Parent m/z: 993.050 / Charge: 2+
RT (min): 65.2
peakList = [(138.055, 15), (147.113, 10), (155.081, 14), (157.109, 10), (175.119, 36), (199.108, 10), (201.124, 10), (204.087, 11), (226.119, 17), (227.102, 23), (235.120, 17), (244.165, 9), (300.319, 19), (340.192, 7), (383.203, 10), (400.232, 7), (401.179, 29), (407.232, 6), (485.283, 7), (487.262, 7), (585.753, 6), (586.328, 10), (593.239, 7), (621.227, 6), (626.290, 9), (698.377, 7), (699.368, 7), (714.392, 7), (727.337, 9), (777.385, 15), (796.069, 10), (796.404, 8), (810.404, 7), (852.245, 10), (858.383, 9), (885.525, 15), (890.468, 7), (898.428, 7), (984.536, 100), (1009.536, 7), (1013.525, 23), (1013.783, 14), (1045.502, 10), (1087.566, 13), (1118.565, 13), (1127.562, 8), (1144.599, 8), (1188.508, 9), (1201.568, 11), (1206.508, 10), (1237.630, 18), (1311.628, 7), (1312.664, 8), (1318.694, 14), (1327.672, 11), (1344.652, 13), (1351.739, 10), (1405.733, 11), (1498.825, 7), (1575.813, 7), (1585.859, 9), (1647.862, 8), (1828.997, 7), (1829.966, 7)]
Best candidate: RGLSLGSAVNSPVLFSPAGR (prob. 0.90)
Chemical formula: C87H145N27O26; Matched intensity: 31%; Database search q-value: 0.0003; Protein match: Nuclear pore complex protein Nup133 (Nup133, Q8R0G9); Taxon: Mus musculus; Neutral mass: 1984.085 Da; Order not shown by the fragments: G2-V9, N10-F15, P17-G19
Assigned peaks: y1-H2O = 157.109; y1 = 175.119; int. PAG = 226.119; y4-NH3 = 383.203; y4 = 400.232; y5 = 487.262; precursor-NH3 2+ = 984.536; y10-NH3 = 1013.525; y11-NH3 = 1127.562; y11 = 1144.599; b15 = 1498.825; b16 = 1585.859; y19 = 1828.997

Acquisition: The material is from Mus musculus. Experimental condition: material: nuclear extract; extract: GFP-trap immunoprecipitate. The protease used was trypsin. Instrument = Q Exactive HF-X; fragmentation = HCD.